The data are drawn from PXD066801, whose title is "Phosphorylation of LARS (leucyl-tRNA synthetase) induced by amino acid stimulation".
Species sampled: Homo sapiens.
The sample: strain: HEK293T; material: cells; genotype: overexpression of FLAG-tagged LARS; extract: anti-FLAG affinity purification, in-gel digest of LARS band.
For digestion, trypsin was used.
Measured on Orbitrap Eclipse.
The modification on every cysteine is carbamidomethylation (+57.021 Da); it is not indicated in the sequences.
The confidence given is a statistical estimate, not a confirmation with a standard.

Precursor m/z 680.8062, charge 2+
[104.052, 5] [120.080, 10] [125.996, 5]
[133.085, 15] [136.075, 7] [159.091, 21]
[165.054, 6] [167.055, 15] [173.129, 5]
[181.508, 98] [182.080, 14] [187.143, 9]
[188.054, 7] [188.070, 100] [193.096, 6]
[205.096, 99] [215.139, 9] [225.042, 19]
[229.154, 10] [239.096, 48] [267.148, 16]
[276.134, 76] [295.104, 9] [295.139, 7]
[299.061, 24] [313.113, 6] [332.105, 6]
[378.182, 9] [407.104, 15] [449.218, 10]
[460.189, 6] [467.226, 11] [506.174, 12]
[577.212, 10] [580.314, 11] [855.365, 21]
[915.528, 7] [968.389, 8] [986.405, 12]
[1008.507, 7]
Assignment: FFTAICDMVAW [99%]
Elemental formula: C64H89N13O16S2
Calculated mass: 1359.5992 Da
Precursor error: -1.0 ppm
Bonds covered: 7 of 10
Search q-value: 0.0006
Neutral mass: 1359.598 Da
Residues whose order the peaks leave open: T3-A4, C6-D7
Matched peaks: imm M = 104.052; imm F = 120.080; imm W = 159.091; y1 = 205.096; a2 = 267.148; y2 = 276.134; b2 = 295.139; b3-H2O = 378.182; internal CDM = 407.104; b4-H2O = 449.218; b4 = 467.226; internal CDMV = 506.174; b5 = 580.314; b7 = 855.365; b8-H2O = 968.389; b8 = 986.405